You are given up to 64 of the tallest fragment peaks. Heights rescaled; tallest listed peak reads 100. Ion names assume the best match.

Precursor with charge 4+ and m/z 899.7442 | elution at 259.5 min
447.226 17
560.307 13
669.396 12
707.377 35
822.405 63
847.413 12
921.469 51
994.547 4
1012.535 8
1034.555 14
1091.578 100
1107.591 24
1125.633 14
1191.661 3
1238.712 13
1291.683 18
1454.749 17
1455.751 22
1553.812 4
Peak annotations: 447.226 y4, 560.307 y5 +L, 707.377 y6 +F, 822.405 y7 +D, 921.469 y8 +V, 1034.555 y9 +L, 1091.578 y10 +G, 1291.683 y12 +TV, 1454.749 y13 +Y, 1553.812 y14 +V, 669.396 b6, 1012.535 b9 +QQS, 1125.633 b10 +I, 1238.712 b11 +I, 1455.751 y26-NH3++, 994.547 b9-H2O, 1107.591 b10-H2O
Top candidate: MTPLLLQQSIILFQDTSLVYTVGLVDFLNSAR
Match probability: 90%
Other possibilities: none close
Elemental formula: C165H267N39O48S; Monoisotopic mass: 3594.9371 Da; Mass error: +2.9 ppm; Explained intensity: 97%; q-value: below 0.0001; Organism: Pseudomonas putida; Residues whose order the peaks leave open: M1-L6, Q7-S9, L12-L18, T21-V22, N29-R32

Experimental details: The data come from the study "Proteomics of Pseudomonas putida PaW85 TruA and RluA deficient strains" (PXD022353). Sample organism: Pseudomonas putida KT2440. Conditions of this sample: strain: PaW85 (KT2440 isogenic); material: whole cells; genotype: rluA deletion; medium: M9 glucose + casamino acids; time: mid-log phase. The sample was digested using trypsin. Data were collected on LTQ Orbitrap XL.